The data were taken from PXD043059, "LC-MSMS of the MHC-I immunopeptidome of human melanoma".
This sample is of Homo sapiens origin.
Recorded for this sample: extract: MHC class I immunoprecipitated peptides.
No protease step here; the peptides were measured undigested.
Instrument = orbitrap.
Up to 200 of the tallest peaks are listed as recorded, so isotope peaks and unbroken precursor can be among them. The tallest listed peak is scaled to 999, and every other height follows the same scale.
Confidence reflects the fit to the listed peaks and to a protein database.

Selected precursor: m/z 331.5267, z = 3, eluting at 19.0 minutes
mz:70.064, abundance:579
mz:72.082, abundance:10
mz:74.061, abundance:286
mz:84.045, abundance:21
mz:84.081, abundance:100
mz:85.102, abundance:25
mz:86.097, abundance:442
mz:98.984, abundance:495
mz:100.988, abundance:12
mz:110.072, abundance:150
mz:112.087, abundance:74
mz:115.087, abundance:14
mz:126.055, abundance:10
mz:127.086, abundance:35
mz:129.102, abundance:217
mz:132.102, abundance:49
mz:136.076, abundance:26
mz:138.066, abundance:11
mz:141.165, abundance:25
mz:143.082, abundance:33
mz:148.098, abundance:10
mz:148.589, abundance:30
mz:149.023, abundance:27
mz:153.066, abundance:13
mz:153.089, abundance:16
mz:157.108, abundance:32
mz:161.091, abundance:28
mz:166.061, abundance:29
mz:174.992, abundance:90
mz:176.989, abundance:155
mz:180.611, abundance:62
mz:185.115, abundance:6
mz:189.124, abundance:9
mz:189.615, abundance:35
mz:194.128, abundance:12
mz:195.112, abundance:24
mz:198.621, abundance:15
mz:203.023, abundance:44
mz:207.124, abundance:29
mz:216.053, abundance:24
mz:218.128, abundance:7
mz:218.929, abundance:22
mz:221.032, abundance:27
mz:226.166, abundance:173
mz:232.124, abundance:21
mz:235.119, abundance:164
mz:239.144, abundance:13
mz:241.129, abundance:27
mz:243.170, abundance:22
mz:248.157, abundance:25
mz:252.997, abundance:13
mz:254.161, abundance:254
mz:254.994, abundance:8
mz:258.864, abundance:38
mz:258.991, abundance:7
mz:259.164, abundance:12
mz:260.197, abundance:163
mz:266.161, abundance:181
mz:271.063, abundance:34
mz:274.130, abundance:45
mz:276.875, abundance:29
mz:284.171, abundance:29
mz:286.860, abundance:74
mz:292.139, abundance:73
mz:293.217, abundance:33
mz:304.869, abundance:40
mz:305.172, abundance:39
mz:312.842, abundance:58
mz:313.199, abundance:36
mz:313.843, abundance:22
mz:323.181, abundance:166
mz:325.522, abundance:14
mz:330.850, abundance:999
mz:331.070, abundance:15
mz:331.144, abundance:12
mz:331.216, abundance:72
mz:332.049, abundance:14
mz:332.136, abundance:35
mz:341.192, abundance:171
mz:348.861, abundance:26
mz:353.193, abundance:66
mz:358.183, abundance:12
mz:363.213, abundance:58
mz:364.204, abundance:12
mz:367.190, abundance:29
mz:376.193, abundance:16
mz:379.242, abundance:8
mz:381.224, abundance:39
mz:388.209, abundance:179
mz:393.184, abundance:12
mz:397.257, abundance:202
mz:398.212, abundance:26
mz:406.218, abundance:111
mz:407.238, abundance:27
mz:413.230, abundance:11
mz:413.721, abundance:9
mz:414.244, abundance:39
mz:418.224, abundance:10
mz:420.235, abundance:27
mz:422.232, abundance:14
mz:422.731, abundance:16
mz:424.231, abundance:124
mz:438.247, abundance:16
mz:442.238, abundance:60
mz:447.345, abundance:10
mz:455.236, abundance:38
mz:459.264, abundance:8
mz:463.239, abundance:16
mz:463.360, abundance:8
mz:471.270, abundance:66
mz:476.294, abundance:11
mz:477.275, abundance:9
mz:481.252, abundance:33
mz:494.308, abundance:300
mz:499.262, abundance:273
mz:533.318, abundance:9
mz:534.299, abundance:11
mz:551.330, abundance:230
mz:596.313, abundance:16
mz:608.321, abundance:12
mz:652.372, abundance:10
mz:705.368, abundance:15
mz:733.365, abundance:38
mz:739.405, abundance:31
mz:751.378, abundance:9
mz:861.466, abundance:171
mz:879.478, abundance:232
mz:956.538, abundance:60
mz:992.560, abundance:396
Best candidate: RPSTGPHKL
Reliability: 99%
Alternatives: n/a
Mods: none | Precursor mass error: +2.0 ppm | Matched intensity: 55% | Stretches of unproven order: R1-P2
Assignments:
- y1, 132.102
- y2, 260.197
- y3, 397.257
- y4, 494.308
- y5, 551.330
- y6, 652.372
- y7, 739.405
- b2, 254.161
- b3, 341.192
- b4, 442.238
- b5, 499.262
- b6, 596.313
- b7^2, 367.190
- b8, 861.466
- y2-NH3, 243.170
- y3-H2O, 379.242
- y4-H2O, 476.294
- y4-NH3^2, 239.144
- y5-NH3, 534.299
- b3-H2O, 323.181
- b4-H2O, 424.231
- b5-H2O, 481.252
- b5-H2O^2, 241.129
- b7-H2O^2, 358.183
- b8-H2O^2, 422.232
- a2, 226.166
- a3, 313.199
- a4, 414.244
- a5, 471.270
- p-H2O^3, 325.522
- p, 992.560
- int. PH-CO, 207.124
- int. PH, 235.119
- int. HK, 266.161
- int. GPH, 292.139
- int. PHK, 363.213
- int. TGPH, 393.184
- int. GPHK, 420.235
- immonium P, 70.064
- immonium T, 74.061
- immonium K-NH3, 84.081
- immonium L/I, 86.097
- immonium H, 110.072
- immonium R-NH3, 112.087